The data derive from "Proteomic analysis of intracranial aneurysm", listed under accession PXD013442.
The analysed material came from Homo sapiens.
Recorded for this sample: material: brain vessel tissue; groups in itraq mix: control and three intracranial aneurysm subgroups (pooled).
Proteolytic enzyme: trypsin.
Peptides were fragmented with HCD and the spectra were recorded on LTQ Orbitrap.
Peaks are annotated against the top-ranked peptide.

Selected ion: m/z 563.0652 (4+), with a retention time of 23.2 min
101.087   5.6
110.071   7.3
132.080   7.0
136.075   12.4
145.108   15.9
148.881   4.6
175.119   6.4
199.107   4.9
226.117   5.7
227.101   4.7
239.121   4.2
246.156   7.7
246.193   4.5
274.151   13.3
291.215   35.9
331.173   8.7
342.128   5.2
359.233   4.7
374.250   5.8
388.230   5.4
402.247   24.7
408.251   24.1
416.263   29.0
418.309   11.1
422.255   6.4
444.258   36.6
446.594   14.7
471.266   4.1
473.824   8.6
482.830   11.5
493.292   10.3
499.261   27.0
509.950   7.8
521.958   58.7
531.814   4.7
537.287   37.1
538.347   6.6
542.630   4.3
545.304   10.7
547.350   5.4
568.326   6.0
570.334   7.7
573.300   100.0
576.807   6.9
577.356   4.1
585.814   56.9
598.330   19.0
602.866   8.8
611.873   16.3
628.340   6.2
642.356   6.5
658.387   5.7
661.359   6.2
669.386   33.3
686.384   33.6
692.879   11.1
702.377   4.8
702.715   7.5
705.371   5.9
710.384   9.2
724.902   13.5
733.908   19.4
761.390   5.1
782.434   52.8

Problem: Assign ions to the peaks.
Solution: y1+ (291.215); y3++ (418.309); y4++ (482.830); y5++ (547.350); y6++ (611.873); y6+++ (408.251); y7++ (669.386); y7+++ (446.594); y8++ (733.908); y9++ (782.434); y9+++ (521.958); b1+ (274.151); b2+ (331.173); b3+ (444.258); b4+ (573.300); b5+ (686.384); y4-H2O++ (473.824); y5-H2O++ (538.347); y6-H2O++ (602.866); y8-H2O++ (724.902); a1+ (246.156); a3+ (416.263); a4+ (545.304); a5+ (658.387); internal PE-CO (199.107); internal PE (227.101); internal PED (342.128); internal EK[iTRAQ4plex]-CO (374.250); internal EK[iTRAQ4plex] (402.247); cleaved tag (145.108)

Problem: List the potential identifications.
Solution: [iTRAQ4plex]-EGLELPEDEEEK[iTRAQ4plex]K[iTRAQ4plex]K[iTRAQ4plex]
ID confidence: 99%

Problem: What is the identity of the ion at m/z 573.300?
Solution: m/z 573.300 represents b4+, namely the first 4 residues (EGLE), charge 1+.

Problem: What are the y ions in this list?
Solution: y1, y3, y4, y5, y6, y7, y8 and y9.

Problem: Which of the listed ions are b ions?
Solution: b1, b2, b3, b4 and b5.

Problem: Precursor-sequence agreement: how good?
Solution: We calculate m/z 563.0644, so the error is +1.4 ppm.